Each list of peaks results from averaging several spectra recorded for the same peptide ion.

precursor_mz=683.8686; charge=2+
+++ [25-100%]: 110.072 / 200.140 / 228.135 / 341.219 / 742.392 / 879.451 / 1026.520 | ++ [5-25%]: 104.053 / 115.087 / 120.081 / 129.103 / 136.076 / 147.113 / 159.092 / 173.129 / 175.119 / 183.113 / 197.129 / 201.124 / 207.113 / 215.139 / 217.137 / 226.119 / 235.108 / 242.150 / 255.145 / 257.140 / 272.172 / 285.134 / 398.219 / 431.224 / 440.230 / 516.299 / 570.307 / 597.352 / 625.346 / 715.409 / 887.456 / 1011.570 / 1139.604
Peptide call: NIIFHPEMLPR (confidence 99%)
Mods: none | Chemical formula: C63H99N17O15S | Share of listed intensity explained: 76% | Bonds covered: 7 of 10 | Protein: L-serine dehydratase TdcG (tdcG, P42630) | Location: 112-122 | Taxon: Escherichia coli
Ion assignments:
mz,ion
742.392,y6
200.140,a2
228.135,b2
1026.520,y8
879.451,y7
341.219,b3
110.072,imm. H
1139.604,y9
440.230,y7²⁺
272.172,y2
175.119,y1
570.307,y9²⁺
285.134,internal FH
516.299,y4
120.081,imm. F
104.053,imm. M
398.219,internal IFH
625.346,b5
257.140,internal FH-CO
255.145,y2-NH3
431.224,y7-H2O²⁺
597.352,a5

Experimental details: The sample is from Escherichia coli. The technique used to fragment the peptides was HCD.